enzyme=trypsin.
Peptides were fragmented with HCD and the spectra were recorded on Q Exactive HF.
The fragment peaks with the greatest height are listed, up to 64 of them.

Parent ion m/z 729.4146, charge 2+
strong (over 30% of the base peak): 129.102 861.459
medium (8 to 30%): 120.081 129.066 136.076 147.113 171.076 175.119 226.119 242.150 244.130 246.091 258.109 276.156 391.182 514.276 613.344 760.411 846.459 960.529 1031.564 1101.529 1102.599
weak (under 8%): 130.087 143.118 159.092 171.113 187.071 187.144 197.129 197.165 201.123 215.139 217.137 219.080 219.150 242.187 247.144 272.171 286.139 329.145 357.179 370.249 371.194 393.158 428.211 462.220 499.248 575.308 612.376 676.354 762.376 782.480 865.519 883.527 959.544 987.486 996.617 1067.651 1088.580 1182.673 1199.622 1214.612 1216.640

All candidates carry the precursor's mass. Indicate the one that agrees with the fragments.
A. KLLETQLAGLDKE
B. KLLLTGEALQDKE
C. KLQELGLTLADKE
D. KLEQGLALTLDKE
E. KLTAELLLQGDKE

C. Count of matched b and y ions: 6 for A, 6 for B, 17 for C, 7 for D and 6 for E.

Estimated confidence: 99%
Annotation: y2 (276.16); y8 (846.46); y3 (391.18); y4 (462.22); b8 (883.53); b11 (1182.67); b7 (782.48); y11 (1216.64); y6 (676.35); b10 (1067.65); y9 (959.54); b2 (242.19); b5 (612.38); b8-H2O (865.52); y10 (1088.58); y11-NH3 (1199.62); b9 (996.62); b3 (370.25); y5 (575.31)